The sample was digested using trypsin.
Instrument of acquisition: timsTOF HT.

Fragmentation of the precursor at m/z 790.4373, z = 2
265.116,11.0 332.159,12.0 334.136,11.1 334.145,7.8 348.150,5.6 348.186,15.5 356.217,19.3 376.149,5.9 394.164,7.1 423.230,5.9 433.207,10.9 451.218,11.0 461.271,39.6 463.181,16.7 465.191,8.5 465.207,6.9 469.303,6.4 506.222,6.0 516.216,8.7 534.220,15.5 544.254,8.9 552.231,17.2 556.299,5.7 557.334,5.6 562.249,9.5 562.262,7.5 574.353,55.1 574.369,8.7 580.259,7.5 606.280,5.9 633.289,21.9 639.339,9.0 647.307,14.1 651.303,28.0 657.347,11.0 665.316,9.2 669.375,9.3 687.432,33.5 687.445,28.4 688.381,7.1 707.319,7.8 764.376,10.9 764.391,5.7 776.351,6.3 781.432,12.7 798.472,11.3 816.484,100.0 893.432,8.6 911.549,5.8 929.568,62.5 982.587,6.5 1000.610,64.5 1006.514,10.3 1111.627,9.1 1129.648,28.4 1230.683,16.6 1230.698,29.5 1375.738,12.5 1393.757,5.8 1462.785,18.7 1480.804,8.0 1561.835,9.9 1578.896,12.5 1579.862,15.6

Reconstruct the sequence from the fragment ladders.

In neutral form, the 2+ precursor at m/z 790.4373 has a mass of 1578.860 Da.

The y series goes from the C-terminus, and its starting value is water plus a proton (19.018):
y? 348.186: +329.168 = residues not identified by this step
y? 461.271: +113.085 = L/I
y? 574.353: +113.082 = L/I
y? 687.445: +113.092 = L/I
y? 816.484: +129.039 = E
y? 929.568: +113.084 = L/I
y? 1000.610: +71.042 = A
y? 1129.648: +129.038 = E
y? 1230.698: +101.050 = T
y? 1393.757: +163.059 = Y
y? 1480.804: +87.047 = S
MH+ minus the last y ion: 99.06 = V

b ladder as read from the N-terminus, with a proton (1.007) as the base:
b? 451.218: +450.211 = residues not identified by this step
b? 580.259: +129.041 = E
b? 651.303: +71.044 = A
b? 764.376: +113.073 = L/I
b? 893.432: +129.056 = E
b? 1006.514: +113.082 = L/I

Result: VSYTEALELLL<329.168>, incomplete where a mass is shown. Read L as L or I.

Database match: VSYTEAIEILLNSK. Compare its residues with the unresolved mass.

Gap 329.168 -> NSK (329.170)
Calculated mass 1578.850 Da; observed 1578.860 Da.

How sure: near certain
Fragment ions:
816.484	y7
1000.610	y9
929.568	y8
574.353	y5
461.271	y4
1230.698	y11
687.445	y6
1129.648	y10
651.303	b6
633.289	b6-H2O
356.217	internal IEI
1462.785	y13-H2O
1579.862	prec
348.186	y3
781.432	prec-H2O 2+
1375.738	y12-H2O
332.159	b3-H2O
798.472	y7-H2O
451.218	b4
433.207	b4-H2O
764.376	b7
1006.514	b9
562.249	b5-H2O
1111.627	y10-H2O
893.432	b8
1480.804	y13
580.259	b5
688.381	y12-H2O 2+
394.164	internal YTE
982.587	y9-H2O
469.303	internal IEIL
376.149	internal YTE-H2O
911.549	y8-H2O
1393.757	y12
557.334	y5-NH3